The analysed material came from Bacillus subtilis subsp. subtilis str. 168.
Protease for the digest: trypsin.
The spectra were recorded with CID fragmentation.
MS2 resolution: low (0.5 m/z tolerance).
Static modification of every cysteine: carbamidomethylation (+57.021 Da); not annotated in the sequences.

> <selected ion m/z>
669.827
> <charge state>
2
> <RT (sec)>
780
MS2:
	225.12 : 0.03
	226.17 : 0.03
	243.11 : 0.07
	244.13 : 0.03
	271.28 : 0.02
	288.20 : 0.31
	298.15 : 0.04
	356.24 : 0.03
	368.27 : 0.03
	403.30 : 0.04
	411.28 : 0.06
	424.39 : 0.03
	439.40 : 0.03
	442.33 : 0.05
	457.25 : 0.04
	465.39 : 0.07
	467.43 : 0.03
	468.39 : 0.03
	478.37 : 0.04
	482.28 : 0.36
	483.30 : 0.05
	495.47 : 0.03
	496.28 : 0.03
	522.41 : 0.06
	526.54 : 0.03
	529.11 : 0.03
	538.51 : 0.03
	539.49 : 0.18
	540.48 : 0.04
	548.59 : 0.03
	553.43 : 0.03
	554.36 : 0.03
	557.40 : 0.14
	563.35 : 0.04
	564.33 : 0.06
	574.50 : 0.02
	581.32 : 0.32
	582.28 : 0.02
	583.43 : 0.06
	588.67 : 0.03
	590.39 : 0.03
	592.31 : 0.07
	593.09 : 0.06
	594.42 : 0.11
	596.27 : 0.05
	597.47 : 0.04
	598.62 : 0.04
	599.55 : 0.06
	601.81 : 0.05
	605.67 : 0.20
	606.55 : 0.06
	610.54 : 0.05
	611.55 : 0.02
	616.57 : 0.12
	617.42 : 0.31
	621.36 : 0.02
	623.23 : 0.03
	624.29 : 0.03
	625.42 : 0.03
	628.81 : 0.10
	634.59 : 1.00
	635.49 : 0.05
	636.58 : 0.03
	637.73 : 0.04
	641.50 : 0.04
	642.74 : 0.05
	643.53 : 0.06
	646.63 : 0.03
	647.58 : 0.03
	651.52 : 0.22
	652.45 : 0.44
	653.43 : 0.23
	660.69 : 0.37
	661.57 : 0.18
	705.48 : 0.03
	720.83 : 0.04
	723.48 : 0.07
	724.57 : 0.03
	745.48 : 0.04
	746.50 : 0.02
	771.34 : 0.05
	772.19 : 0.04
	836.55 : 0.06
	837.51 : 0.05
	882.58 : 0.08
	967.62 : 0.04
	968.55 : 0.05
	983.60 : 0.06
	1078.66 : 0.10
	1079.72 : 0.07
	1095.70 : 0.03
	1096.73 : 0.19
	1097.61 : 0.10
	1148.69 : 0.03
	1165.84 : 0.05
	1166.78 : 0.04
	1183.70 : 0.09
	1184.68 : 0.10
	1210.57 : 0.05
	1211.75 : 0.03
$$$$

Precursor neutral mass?
It comes to 1337.639 Da, via (m/z − 1.00728) × 2.

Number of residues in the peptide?
Residue count: 11.

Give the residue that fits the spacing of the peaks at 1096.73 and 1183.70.
Difference 86.97, in line with serine (S) (residue mass 87.03).

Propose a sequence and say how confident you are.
{"KDQMIEHTISH": "99%"}

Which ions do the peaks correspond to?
{"y3 +ISH": 356.24, "y5 +HT": 594.42, "y6 +E": 723.48, "y7 +I": 836.55, "y8 +M": 967.62, "y9 +Q": 1095.70, "y10 +D": 1210.57, "b5": 616.57, "b6 +E": 745.48, "b7 +H": 882.58, "b8 +T": 983.60, "b9 +I": 1096.73, "b10 +S": 1183.70, "y6-H2O": 705.48, "y9-H2O(2+)": 539.49, "b9-H2O or y9-NH3": 1078.66, "prec-H2O(2+)": 660.69, "y6+i": 724.57, "b6+i": 746.50, "b9+i": 1097.61, "y10+i": 1211.75}

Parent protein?
DNA-directed RNA polymerase subunit omega (rpoZ, O35011), residues 34 to 44.

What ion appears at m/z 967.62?
Assignment for m/z 967.62: y8, i.e. the last 8 residues (MIEHTISH), charge 1+.

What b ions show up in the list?
b5, b6, b7, b8, b9 and b10.

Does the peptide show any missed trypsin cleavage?
Yes: after K1 (1 in all).